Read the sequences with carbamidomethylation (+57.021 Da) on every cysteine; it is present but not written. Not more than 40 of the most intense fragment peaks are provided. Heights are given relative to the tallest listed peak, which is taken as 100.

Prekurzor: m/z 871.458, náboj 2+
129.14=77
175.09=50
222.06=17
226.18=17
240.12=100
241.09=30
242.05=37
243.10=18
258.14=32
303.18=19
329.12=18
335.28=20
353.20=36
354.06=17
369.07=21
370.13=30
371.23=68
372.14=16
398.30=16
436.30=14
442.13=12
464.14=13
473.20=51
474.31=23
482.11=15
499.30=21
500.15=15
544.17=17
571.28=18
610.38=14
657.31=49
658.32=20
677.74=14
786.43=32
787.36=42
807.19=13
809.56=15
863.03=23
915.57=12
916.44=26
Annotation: y1 at 175.09, b2-18 at 240.12, b2 at 258.14, y2 at 303.18, b3-18 at 353.20, b3 at 371.23, b3+i at 372.14, y3-18 at 398.30, y4 at 473.20, b4 at 499.30, y5 at 544.17, b5-18 at 610.38, y6 at 657.31, y6+i at 658.32, y7 at 786.43, y14^2 at 807.19, y8 at 915.57
Rank 1: EKLQEAQEELAGLQR (very high, 99%)
Elemental formula: C73H124N22O27 | Calculated mass: 1740.9006 Da | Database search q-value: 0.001 | Order not fixed by the main ion series: E5-Q7, G12-L13

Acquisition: The peptides result from digestion with trypsin. Spectra were acquired on Orbitrap Fusion Lumos. Fragment tolerance: 0.5 m/z.